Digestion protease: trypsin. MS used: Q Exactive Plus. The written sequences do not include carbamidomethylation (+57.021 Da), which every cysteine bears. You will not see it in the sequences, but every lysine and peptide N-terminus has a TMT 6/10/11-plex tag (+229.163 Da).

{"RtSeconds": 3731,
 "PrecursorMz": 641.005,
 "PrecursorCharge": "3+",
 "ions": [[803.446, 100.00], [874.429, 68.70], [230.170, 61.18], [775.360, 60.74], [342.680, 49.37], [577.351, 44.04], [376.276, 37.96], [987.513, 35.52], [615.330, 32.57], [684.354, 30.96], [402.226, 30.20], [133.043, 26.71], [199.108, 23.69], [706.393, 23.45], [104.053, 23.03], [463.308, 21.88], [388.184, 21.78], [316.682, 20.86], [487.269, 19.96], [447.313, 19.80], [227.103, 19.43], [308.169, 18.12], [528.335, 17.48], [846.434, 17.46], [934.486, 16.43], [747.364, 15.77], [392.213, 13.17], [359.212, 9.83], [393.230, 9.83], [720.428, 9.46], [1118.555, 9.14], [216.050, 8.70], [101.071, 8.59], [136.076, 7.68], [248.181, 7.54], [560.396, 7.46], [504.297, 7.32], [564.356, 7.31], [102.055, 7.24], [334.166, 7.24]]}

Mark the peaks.
376.276 (y1 +K), 463.308 (y2 +S), 577.351 (y3 +N), 706.393 (y4 +E), 803.446 (y5 +P), 402.226 (y5(2+)), 934.486 (y6 +M), 359.212 (b1 +E), 487.269 (b2 +Q), 615.330 (b3 +Q), 775.360 (b4 +C), 874.429 (b5 +V), 987.513 (b6 +I), 1118.555 (b7 +M), 747.364 (a4), 846.434 (a5), 199.108 (int PE-28), 227.103 (int PE), 101.071 (Imm-Q), 102.055 (Imm-E), 104.053 (Imm-M), 133.043 (Imm-C(cam)), 230.170 (whole tag)

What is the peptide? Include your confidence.
EQQCVIMPENSK
Reliability: almost certain, 99%

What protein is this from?
Plasminogen (PLG, A0A8C0N481), residues 70 to 81.